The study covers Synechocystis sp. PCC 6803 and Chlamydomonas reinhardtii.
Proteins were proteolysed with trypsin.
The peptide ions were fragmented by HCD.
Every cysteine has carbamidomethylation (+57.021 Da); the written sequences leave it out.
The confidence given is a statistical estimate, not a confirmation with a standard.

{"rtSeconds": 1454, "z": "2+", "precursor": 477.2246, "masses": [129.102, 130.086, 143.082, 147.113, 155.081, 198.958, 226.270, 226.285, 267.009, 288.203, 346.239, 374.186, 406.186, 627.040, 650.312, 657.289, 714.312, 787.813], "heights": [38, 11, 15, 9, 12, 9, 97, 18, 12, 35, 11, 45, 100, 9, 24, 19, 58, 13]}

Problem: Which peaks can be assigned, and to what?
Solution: [(147.11, "y1 +K"), (657.29, "y5"), (714.31, "y6 +G"), (406.19, "y7^2+ +P"), (143.08, "b2 +AA"), (129.10, "y1-H2O"), (130.09, "y1-NH3"), (650.31, "y6-CH4SO"), (374.19, "y7-CH4SO^2+")]

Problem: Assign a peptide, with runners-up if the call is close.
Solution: AAPGYEM[Oxidation]AK
How sure: 99%
Not ruled out: nothing close

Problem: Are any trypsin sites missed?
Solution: It has none.

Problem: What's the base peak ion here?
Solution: Peak at m/z 406.186, assigned y7^2+: the last 7 residues (PGYEMAK), charge 2+.

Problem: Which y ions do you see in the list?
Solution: y1, y5, y6 and y7.